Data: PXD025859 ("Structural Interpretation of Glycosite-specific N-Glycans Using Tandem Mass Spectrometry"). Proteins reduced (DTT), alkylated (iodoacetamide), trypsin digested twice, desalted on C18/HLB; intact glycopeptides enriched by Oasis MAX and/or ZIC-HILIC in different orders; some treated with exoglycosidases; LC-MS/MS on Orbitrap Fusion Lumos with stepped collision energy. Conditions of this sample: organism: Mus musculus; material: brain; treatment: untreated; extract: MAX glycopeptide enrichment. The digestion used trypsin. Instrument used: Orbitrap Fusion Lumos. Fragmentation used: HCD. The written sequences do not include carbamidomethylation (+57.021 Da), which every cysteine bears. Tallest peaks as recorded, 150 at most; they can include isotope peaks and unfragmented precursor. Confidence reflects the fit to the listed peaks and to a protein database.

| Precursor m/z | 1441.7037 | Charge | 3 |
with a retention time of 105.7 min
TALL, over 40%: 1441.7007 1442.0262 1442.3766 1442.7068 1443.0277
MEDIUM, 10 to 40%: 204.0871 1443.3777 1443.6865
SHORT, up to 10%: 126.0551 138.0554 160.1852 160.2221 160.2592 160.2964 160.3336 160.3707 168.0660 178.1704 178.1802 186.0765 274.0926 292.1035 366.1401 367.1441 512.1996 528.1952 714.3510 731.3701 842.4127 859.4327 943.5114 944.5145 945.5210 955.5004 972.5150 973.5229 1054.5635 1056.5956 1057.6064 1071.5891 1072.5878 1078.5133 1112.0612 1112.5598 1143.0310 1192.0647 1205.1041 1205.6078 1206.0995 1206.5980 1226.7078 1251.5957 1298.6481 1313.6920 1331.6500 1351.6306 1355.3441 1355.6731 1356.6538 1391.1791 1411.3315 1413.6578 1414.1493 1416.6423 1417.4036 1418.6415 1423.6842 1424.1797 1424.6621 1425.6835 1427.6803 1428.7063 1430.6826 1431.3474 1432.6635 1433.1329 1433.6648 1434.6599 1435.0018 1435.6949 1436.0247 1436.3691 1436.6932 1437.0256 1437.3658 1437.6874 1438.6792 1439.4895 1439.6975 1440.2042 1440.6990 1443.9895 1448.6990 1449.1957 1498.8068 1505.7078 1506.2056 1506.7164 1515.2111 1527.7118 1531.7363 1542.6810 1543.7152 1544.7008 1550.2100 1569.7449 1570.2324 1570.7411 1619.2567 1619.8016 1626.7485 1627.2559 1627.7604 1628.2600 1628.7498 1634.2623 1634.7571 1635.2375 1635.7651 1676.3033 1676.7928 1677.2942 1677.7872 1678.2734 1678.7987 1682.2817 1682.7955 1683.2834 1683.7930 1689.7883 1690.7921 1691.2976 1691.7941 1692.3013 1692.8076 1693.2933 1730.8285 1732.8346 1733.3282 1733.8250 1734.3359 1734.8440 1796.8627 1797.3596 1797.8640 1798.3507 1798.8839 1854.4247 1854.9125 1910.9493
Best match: FNAGDLLQIVNQDDANWWQACHVEGGSAGLIPSQLLEEK (good)
PTMs: only the fixed ones; Explained intensity: 39%; Bond coverage: 14 of 38; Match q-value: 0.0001; Residues the ladder does not order: F1-L7, A15-W17, Q19-E24, G25-A28, G29-L30, P32-K39
Fragment ions: y8 (943.5114), y9 (1056.5956), y11 (1226.7078), y15 (1498.8068), y21++ (1112.0612), y22++ (1205.1041), y27++ (1505.7078), y28++ (1569.7449), y29++ (1626.7485), y30++ (1676.3033), y31++ (1732.8346), y32++ (1796.8627), b7 (731.3701), b8 (859.4327), b9 (972.5150), b10 (1071.5891), b12 (1313.6920), b13 (1428.7063), b14 (1543.7152), b30++ (1634.2623), b31++ (1690.7921), y26-NH3++ (1439.6975), b7-NH3 (714.3510), b8-NH3 (842.4127), b9-NH3 (955.5004), b10-NH3 (1054.5635), b25-H2O++ (1432.6635), b25-NH3++ (1433.1329), b31-NH3++ (1682.2817), b32-NH3++ (1730.8285), parent-H2O+++ (1435.6949), parent-NH3+++ (1436.0247), parent+++ (1441.7007), y8 isotope (944.5145), y8 2nd isotope (945.5210), b9 isotope (973.5229), y9 isotope (1057.6064), b10 isotope (1072.5878), y21++ isotope (1112.5598), y22++ isotope (1205.6078), y22++ 2nd isotope (1206.0995), y22++ 3rd isotope (1206.5980), parent-NH3+++ isotope (1436.3691), parent-NH3+++ 2nd isotope (1436.6932), parent-NH3+++ 3rd isotope (1437.0256), y26-NH3++ isotope (1440.2042), y26-NH3++ 2nd isotope (1440.6990), parent+++ isotope (1442.0262), y27++ isotope (1506.2056), y27++ 2nd isotope (1506.7164), y29++ isotope (1627.2559), y29++ 2nd isotope (1627.7604), y29++ 3rd isotope (1628.2600), b30++ isotope (1634.7571), y30++ isotope (1676.7928), y30++ 2nd isotope (1677.2942), y30++ 3rd isotope (1677.7872), b31-NH3++ isotope (1682.7955), b31-NH3++ 2nd isotope (1683.2834), b31-NH3++ 3rd isotope (1683.7930), b31++ isotope (1691.2976), b31++ 2nd isotope (1691.7941), b31++ 3rd isotope (1692.3013), y31++ isotope (1733.3282), y31++ 2nd isotope (1733.8250), y31++ 3rd isotope (1734.3359), y32++ isotope (1797.3596), y32++ 2nd isotope (1797.8640), y32++ 3rd isotope (1798.3507)